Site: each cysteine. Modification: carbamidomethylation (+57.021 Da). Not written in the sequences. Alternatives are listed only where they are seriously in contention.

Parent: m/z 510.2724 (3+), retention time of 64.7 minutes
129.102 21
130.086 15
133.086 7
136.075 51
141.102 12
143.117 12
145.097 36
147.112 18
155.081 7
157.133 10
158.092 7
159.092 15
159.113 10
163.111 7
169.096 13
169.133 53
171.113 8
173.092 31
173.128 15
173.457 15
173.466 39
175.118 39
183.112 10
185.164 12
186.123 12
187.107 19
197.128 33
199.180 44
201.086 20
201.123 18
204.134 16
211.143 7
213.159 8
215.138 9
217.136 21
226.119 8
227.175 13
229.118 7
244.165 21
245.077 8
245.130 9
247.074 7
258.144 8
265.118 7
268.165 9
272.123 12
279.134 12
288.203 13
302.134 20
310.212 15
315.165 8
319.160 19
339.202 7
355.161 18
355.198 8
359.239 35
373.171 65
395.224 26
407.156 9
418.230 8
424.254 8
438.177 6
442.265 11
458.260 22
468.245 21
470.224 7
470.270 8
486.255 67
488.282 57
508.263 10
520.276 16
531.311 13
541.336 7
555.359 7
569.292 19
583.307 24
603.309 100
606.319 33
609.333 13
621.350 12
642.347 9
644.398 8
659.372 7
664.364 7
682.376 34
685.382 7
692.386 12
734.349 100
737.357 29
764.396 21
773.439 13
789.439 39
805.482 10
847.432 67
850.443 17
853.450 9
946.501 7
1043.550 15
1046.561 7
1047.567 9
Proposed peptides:
1. TAEAIPVLMDEAIR (confidence 99%)
Share of listed intensity explained: 52% | Bonds covered: 12 of 13 | Precursor neutral mass: 1527.795 Da | Residues the ladder does not order: T1-A2
Marked peaks: 145.10 [a2], 155.08 [b2-H2O], 158.09 [y1-NH3], 169.13 [int(PV-CO)], 173.09 [b2], 175.12 [y1], 185.16 [int(VL-CO)], 197.13 [int(PV)], 201.09 [int(AE)], 211.14 [int(IP)], 213.16 [int(VL)], 217.14 [int(LM-CO)], 245.08 [int(DE)], 245.13 [int(LM)], 247.07 [int(MD)], 272.12 [int(AEA)], 288.20 [y2], 302.13 [b3], 310.21 [int(IPV)], 355.16 [b4-H2O], 359.24 [y3], 373.17 [b4], 458.26 [a5], 468.25 [b5-H2O], 470.27 [y4-H2O], 486.26 [b5], 488.28 [y4], 583.31 [b6], 603.31 [y5], 664.36 [b7-H2O], 682.38 [b7], 734.35 [y6], 847.43 [y7], 946.50 [y8], 1043.55 [y9]

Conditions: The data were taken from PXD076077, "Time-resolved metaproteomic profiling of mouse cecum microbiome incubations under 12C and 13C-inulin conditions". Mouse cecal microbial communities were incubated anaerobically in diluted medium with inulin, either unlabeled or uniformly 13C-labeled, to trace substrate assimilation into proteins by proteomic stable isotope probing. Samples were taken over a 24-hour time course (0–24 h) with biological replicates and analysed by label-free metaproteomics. Cecal microbial cells incubated anaerobically at 37 °C in 10-fold diluted Gifu medium with 4 g/l inulin or U-13C-inulin; proteins trypsin-digested; label-free DDA LC-MS/MS on Orbitrap Fusion. Protein digestion was performed with trypsin. Instrument = Orbitrap Fusion; fragmentation = HCD.